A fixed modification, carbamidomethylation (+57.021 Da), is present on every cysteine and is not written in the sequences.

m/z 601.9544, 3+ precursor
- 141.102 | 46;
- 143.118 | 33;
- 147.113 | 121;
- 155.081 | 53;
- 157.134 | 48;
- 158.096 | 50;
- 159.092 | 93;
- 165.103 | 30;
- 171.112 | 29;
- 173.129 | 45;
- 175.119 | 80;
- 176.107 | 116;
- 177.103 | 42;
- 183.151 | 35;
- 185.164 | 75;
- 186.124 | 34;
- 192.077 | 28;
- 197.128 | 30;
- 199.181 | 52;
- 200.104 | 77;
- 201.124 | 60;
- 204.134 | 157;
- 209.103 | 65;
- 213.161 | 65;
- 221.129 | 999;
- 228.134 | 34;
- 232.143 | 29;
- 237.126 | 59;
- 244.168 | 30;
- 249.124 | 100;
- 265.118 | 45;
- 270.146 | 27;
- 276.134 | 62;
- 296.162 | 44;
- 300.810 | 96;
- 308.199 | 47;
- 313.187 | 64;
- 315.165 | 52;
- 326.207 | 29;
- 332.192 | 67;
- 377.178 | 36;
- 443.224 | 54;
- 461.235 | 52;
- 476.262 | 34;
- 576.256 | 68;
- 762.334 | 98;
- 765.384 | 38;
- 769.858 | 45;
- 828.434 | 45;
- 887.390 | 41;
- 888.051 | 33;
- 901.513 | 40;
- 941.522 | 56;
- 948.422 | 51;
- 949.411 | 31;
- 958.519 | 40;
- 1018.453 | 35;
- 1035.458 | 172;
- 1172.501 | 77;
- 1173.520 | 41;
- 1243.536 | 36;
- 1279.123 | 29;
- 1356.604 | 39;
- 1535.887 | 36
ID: TFQALAHSWWDEQGK (confidence 0.99)
PTMs: none
Chemical formula: C83H114N22O24
Matched intensity: 58%
Cleavages seen: 12 of 14
Protein match: Ubiquinone biosynthesis O-methyltransferase, mitochondrial (Coq3, Q63159)
Residues: 99-113
Peaks accounted for: [(147.113, "y1"), (204.134, "y2"), (332.192, "y3"), (461.235, "y4"), (576.256, "y5"), (762.334, "y6"), (948.422, "y7"), (1035.458, "y8"), (1172.501, "y9"), (1243.536, "y10"), (249.124, "b2"), (377.178, "b3"), (186.124, "y2-H2O"), (315.165, "y3-NH3"), (443.224, "y4-H2O"), (769.858, "y13-NH3^2"), (221.129, "a2"), (200.104, "QA internal"), (209.103, "AH internal"), (276.134, "FQ internal"), (313.187, "QAL internal"), (159.092, "imm(W)")]

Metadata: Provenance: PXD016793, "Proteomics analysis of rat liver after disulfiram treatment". In terms of species, the sample is from Rattus norvegicus. Digestion protease: trypsin. MS instrument: Q Exactive | fragmentation: HCD.